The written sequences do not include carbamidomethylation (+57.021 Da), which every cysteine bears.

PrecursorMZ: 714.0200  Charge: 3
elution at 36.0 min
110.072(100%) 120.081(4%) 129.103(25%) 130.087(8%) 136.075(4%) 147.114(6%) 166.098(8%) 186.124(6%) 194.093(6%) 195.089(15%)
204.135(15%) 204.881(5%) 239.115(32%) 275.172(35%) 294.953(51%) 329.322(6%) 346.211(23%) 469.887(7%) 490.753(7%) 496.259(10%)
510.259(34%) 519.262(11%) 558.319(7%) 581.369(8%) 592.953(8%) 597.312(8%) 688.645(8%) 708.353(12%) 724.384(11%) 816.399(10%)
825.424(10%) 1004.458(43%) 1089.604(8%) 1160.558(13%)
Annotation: y1 147.11; y2 204.14; y3 275.17; y4 346.21; y9 816.40; y11 1004.46; y13 1160.56; b2 239.12; b9(2+) 490.75; b10(2+) 519.26; b12(2+) 597.31; y1-H2O 129.10; y1-NH3 130.09; y2-H2O 186.12; b7-H2O 724.38; b8-H2O 825.42; b10-H2O(2+) 510.26; parent-NH3(3+) 708.35; int. HG 195.09; imm H 110.07; imm F 120.08
Candidates: {"HTGVFLSTHGVGMNGNNAAAGK": "strong"}
Formula: C90H142N30O29S | Calculated mass: 2139.0280 Da | Share of listed intensity explained: 76% | Source protein: AN1-type zinc finger protein 4 (ZFAND4, Q86XD8) | Location: 619-640 | Organism: Homo sapiens | Order not shown by the fragments: H1-T2, G3-H9, N14-A18

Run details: The analysed material came from Homo sapiens. Fragmentation: HCD.